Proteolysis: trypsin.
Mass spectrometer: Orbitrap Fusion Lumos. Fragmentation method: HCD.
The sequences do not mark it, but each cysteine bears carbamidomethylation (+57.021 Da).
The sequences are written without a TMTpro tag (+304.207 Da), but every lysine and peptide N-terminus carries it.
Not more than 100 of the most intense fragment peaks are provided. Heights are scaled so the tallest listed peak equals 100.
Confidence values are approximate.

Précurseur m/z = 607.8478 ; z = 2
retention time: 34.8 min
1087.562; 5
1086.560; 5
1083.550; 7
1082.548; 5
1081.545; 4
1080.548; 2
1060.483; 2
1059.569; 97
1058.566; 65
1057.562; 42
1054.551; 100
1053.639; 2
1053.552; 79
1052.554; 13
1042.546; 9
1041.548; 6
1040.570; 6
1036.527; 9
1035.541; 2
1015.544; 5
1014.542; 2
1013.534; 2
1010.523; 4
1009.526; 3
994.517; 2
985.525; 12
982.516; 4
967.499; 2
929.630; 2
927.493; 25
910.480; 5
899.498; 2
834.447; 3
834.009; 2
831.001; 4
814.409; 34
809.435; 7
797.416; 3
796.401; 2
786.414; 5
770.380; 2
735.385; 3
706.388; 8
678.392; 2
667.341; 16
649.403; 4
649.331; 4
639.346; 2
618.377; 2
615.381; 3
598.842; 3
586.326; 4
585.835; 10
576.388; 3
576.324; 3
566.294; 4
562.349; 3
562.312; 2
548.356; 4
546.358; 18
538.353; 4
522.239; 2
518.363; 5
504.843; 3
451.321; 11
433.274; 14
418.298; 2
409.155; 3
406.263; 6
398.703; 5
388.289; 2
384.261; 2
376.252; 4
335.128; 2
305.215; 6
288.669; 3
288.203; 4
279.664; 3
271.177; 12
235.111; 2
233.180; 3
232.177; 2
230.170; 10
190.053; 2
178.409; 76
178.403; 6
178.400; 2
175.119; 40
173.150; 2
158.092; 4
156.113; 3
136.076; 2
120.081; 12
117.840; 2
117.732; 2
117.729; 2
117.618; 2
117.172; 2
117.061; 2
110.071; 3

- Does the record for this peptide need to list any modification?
  Modifications to report: none.

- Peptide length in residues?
  Residues: 7.

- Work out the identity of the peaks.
  120.081 = imm. F; 158.092 = y1-17; 175.119 = y1; 271.177 = y2-17; 288.203 = y2; 305.215 = tag ion; 384.261 = y3-17; 406.263 = b1; 548.356 = y4; 566.294 = b2; 598.842 = precursor-18^2; 639.346 = a3; 649.331 = b3-18; 649.403 = y5; 667.341 = b3; 786.414 = a4; 796.401 = b4-18; 809.435 = y6; 814.409 = b4; 899.498 = a5; 927.493 = b5; 1040.570 = b6

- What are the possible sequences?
  TCTFILR
Confidence: near certain

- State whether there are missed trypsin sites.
  No missed cleavages.

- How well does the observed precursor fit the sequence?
  The calculated m/z comes out at 607.8480, for an error of -0.3 ppm.